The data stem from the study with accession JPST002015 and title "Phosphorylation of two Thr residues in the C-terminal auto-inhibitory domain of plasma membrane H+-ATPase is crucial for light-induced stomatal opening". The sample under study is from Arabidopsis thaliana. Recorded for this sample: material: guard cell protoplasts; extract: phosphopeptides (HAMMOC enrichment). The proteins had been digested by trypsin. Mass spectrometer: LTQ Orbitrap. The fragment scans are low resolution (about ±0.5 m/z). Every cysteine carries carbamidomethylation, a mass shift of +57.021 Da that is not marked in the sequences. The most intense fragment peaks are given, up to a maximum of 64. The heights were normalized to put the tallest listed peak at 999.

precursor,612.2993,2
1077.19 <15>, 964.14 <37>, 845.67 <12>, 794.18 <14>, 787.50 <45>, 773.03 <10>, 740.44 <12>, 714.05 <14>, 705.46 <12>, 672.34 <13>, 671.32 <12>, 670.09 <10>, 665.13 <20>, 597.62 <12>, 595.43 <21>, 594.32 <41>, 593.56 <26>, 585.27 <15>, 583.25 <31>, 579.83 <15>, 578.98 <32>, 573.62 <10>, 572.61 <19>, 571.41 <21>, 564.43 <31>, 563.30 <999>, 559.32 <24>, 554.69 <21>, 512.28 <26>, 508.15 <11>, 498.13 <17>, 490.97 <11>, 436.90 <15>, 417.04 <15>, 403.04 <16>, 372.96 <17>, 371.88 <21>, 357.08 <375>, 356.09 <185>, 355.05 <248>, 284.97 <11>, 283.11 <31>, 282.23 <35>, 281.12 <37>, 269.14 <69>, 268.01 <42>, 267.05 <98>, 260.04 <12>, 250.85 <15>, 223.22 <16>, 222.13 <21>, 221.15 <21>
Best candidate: (+42.01)-S(+79.97)NIDIEGILK [very high, 99%]
Modifications: acetylation on the N-terminus and phosphorylation on S1
Molecular formula: C50H87N12O21P
Monoisotopic mass: 1222.5846 Da
Intensity explained: 45%
Bonds covered: 2 of 9
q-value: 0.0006
Order not fixed by the main ion series: S1-I3, D4-I5, E6-K10
What each peak is: y5 559.32, y7 +DI 787.50, y3-H2O 355.05, parent-H3PO4²⁺ 563.30